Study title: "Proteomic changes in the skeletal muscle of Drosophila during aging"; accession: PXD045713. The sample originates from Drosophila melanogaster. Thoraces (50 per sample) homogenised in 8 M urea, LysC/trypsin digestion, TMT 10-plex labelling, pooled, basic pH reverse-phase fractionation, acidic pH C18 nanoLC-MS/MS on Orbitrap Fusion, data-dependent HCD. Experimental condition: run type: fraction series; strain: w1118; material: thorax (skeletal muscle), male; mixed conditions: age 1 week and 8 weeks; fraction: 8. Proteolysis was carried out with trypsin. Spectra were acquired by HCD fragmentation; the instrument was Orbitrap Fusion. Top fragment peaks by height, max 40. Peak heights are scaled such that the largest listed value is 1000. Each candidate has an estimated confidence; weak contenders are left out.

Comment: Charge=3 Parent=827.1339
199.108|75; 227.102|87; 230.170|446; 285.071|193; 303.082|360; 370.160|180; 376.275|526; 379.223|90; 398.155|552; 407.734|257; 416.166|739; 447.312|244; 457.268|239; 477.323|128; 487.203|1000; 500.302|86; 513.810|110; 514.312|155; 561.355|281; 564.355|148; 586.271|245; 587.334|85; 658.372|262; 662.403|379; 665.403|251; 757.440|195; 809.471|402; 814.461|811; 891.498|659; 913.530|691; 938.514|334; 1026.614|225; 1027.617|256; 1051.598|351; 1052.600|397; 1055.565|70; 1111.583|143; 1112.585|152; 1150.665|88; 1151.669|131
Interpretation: [TMT6plex]-NGVSAVGVILASAGYPETSTK[TMT6plex]
Confidence: near certain
PTMs: a TMT 6/10/11-plex tag on the N-terminus and a TMT 6/10/11-plex tag on K21
Monoisotopic mass: 2478.3735 Da
Precursor error: +2.5 ppm
Share of listed intensity explained: 45%
Backbone bonds with an ion: 13 of 20
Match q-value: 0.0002
Order taken from the database: N1-V3, L10-A13, G14-Y15, P16-E17
Explained peaks:
230.170,whole tag
376.275,y1
477.323,y2
500.302,b3
564.355,y3
587.334,b4
658.372,b5
665.403,y4
757.440,b6
814.461,b7
891.498,y6
913.530,b8
938.514,y17-NH3^2+
1026.614,b9
1027.617,b9 13C
1111.583,y8
1112.585,y8 13C